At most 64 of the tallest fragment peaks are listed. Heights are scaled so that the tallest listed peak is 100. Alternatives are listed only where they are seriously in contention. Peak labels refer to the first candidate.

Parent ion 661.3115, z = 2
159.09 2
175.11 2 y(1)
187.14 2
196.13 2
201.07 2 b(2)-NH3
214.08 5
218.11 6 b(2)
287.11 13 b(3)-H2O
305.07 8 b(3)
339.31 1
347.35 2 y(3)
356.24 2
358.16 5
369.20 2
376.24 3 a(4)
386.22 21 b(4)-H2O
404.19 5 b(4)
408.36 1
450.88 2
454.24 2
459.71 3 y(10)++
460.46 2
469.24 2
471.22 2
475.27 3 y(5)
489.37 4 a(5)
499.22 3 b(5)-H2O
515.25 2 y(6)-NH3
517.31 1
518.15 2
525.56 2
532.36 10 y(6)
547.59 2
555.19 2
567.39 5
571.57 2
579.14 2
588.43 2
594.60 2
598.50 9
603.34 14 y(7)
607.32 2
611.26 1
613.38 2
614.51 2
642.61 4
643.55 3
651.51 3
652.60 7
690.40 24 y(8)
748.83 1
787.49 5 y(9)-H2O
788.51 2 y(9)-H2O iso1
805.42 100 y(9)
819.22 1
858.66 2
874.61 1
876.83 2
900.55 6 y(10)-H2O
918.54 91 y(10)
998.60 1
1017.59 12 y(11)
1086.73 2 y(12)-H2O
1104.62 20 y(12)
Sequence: GC(cam)SVIN(deam)SAGGATAR, probability 99%
Modified residues: carbamidomethylation on C2 and deamidation on N6 | Chemical formula: C51H88N18O21S | Calculated mass: 1320.6092 Da | Matched intensity: 79% | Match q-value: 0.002 | Neutral mass: 1320.608 Da

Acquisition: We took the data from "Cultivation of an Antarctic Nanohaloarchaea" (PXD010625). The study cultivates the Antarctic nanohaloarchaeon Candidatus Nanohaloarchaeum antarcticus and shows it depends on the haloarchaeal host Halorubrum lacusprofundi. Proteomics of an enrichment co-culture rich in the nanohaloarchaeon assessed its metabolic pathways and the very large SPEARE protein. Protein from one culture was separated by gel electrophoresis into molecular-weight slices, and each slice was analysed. The sample: run type: fraction series; organism: Candidatus Nanohaloarchaeum antarcticus with Halorubrum lacusprofundi (enrichment co-culture); material: cells (whole cell protein extract); extract: SDS-PAGE gel slice, in-gel trypsin digest; fraction: gel slice 175-315 kDa. The proteins had been digested by trypsin. The mass spectrometer was Orbitrap Fusion Lumos. Fragment m/z values are accurate only to about 0.5.